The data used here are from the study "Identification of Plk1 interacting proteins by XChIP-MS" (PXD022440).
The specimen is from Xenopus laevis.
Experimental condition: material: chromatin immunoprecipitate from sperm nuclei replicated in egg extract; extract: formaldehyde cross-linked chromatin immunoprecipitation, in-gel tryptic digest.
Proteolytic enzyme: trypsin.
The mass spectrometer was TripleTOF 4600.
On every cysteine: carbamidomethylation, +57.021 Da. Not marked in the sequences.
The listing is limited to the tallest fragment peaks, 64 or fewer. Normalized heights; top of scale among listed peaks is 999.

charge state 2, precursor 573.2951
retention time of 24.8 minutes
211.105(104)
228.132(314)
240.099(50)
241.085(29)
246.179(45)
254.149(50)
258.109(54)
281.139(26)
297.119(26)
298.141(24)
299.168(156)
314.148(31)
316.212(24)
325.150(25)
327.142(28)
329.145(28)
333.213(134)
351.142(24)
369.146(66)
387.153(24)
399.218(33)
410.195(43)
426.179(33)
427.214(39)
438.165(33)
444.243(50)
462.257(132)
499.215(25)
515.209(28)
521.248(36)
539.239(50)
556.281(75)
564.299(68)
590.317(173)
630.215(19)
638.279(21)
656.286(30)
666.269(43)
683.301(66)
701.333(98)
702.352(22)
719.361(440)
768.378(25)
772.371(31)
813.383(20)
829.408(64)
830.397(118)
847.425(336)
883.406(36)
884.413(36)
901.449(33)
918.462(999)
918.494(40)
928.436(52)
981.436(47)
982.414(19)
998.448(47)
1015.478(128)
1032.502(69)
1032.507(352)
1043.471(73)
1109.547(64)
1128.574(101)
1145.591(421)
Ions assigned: y(2) +VK at 246.179 | y(3) +S at 333.213 | y(4) +E at 462.257 | y(5) +Q at 590.317 | y(6) +E at 719.361 | y(7) +Q at 847.425 | y(8) +A at 918.462 | y(9) +N at 1032.502 | b(2) +IN at 228.132 | b(3) +A at 299.168 | b(5) +QE at 556.281 | b(7) +QE at 813.383 | y(4)-H2O at 444.243 | y(6)-H2O at 701.333 | y(7)-H2O at 829.408 | y(7)-NH3 at 830.397 | y(9)-NH3 at 1015.478 | b(2)-NH3 at 211.105 | b(5)-NH3 at 539.239 | parent-H2O(2+) at 564.299 | parent at 1145.591 | internal QE-H2O at 240.099 | internal QE at 258.109 | internal NAQ at 314.148 | internal AQE at 329.145 | internal EQE at 387.153 | internal QEQE at 515.209
Likeliest peptide: INAQEQESVK
Confidence: very high, 99%
Competing matches: none in contention
Chemical formula: C47H80N14O19
Calculated monoisotopic mass: 1144.5724 Da
Source protein: ATP synthase subunit d, mitochondrial (atp5pd.S, Q6NTS1)
Position in protein: 90-99
Neutral mass: 1144.576 Da
Residues the ladder does not order: V9-K10